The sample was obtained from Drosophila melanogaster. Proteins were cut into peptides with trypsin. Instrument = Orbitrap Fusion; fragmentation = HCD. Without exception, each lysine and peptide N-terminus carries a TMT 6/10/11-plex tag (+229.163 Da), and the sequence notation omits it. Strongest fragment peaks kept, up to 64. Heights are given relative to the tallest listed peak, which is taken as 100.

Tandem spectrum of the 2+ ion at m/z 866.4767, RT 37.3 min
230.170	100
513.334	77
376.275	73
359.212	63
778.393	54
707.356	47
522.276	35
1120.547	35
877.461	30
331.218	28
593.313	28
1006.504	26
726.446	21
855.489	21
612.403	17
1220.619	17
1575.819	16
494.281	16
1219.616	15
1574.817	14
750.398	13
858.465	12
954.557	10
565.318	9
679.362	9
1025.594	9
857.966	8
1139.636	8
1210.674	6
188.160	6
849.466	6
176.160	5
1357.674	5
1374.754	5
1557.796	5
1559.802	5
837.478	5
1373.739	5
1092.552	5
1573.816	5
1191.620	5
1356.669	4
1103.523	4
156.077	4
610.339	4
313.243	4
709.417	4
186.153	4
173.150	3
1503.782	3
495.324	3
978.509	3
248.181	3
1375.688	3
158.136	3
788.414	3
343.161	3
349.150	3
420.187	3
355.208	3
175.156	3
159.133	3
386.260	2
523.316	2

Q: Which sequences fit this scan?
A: EYANAVENVHK (confidence 0.99)

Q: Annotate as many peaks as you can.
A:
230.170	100 [tag ion]
513.334	77 [y2]
376.275	73 [y1]
359.212	63 [b1]
778.393	54 [b5]
707.356	47 [b4]
522.276	35 [b2]
1120.547	35 [b8]
877.461	30 [b6]
331.218	28 [a1]
593.313	28 [b3]
1006.504	26 [b7]
726.446	21 [y4]
855.489	21 [y5]
612.403	17 [y3]
1220.619	17 [b9 M+1]
1575.819	16 [?]
494.281	16 [a2]
1219.616	15 [b9]
1574.817	14 [?]
750.398	13 [a5]
858.465	12 [precursor-17^2 M+1]
954.557	10 [y6]
565.318	9 [a3]
679.362	9 [a4]
1025.594	9 [y7]
857.966	8 [precursor-17^2]
1139.636	8 [y8]
1210.674	6 [y9]
188.160	6 [?]
849.466	6 [a6]
176.160	5 [?]
1357.674	5 [b10 M+1]
1374.754	5 [?]
1557.796	5 [?]
1559.802	5 [?]
837.478	5 [y5-18]
1373.739	5 [y10]
1092.552	5 [a8]
1573.816	5 [?]
1191.620	5 [a9]
1356.669	4 [b10]
1103.523	4 [b8-17]
156.077	4 [?]
610.339	4 [?]
313.243	4 [?]
709.417	4 [y4-17]
186.153	4 [?]
173.150	3 [?]
1503.782	3 [?]
495.324	3 [y2-18]
978.509	3 [a7]
248.181	3 [?]
1375.688	3 [?]
158.136	3 [?]
788.414	3 [?]
343.161	3 [VEN internal]
349.150	3 [YAN internal]
420.187	3 [YANA internal]
355.208	3 [?]
175.156	3 [?]
159.133	3 [?]
386.260	2 [?]
523.316	2 [?]

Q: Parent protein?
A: D.melanogaster coding region cloned by GAL4 enhancer trap line (Chchd3, Q24269), residues 139 to 149.